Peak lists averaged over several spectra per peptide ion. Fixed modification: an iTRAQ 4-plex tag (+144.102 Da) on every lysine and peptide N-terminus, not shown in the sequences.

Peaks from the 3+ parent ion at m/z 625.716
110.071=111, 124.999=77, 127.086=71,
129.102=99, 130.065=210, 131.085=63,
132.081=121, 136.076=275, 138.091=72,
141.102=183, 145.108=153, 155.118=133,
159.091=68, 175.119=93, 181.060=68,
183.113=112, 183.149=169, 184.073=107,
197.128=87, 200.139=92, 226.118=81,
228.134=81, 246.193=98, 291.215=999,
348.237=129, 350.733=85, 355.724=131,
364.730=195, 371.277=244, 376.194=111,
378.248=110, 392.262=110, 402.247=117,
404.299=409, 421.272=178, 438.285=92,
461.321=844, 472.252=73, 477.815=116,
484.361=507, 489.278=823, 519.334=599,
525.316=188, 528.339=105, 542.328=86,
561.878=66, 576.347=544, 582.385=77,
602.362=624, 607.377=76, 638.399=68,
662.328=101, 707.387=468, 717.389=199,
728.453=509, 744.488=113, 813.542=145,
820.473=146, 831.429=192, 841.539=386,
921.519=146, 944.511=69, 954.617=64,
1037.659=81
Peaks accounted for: 291.215 y(1) +K; 404.299 y(2) +L; 461.321 y(3) +G; 576.347 y(4) +D; 707.387 y(5) +M; 820.473 y(6) +L; 921.519 y(7) +T; 728.453 b(5); 364.730 b(5)^2; 841.539 b(6) +L; 421.272 b(6)^2; 954.617 b(7) +L; 477.815 b(7)^2; 528.339 b(8)^2 +T; 582.385 b(4)-H2O; 355.724 b(5)-H2O^2; 1037.659 b(8)-H2O; 519.334 b(8)-H2O^2; 813.542 a(6); 145.108 intact tag
Assignment: RIVSQLLTLMDGLK
Est. probability: 99%
Other candidates: none
Bond coverage: 9 of 13 | Residues the ladder does not order: R1-Q5

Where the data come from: The sample was obtained from Plasmodium falciparum. Peptides were fragmented with HCD.